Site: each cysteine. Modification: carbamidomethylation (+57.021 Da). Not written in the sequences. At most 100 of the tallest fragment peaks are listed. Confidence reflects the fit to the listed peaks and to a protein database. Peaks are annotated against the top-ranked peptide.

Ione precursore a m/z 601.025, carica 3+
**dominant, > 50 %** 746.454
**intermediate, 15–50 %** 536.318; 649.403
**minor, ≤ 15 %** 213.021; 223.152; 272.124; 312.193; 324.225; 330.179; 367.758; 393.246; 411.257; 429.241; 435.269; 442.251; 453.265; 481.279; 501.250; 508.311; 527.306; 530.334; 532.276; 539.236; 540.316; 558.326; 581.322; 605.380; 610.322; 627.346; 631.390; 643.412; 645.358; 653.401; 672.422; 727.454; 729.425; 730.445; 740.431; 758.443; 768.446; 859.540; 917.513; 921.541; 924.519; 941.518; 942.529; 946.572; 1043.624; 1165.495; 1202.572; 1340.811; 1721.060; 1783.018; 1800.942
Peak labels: y3 +FLR = 435.27; y4 +T = 536.32; y5 +I = 649.40; y6 +P = 746.45; y7 +I = 859.54; y8 +S = 946.57; y9 +P = 1043.62; b3 +PLL = 324.23; b4 +S = 411.26; b5 +F = 558.33; b7 +IS = 758.44; b9 +PS = 942.53; y5-H2O = 631.39; y6-NH3 = 729.43; b4-H2O = 393.25; b5-H2O = 540.32; b6-H2O = 653.40; b7-H2O = 740.43; b9-H2O = 924.52; a5 = 530.33; a7 = 730.45; int(SPS) = 272.12; int(PIT) = 312.19; int(PSIPI) = 508.31
Assignment: PLLSFISPSIPITFLR - very strong
Modifications: none
Theoretical neutral mass: 1800.0549 Da
Share of listed intensity explained: 80%
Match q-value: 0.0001
Source protein: Importin subunit alpha-3 (Kpna4, O35343)
Order taken from the database: P1-L3, I6-S7, F14-R16

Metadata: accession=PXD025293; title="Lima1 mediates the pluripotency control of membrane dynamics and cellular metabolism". The sample derives from Mus musculus. Conditions of this sample: treatment: proximity-dependent biotinylation of Lima1 interactors; extract: anti-biotin antibody enrichment of biotinylated peptides. Peptides were produced with trypsin as the protease. The spectra were recorded on timsTOF Pro. Fragments with a clear isotope pattern were recalculated as singly charged ions.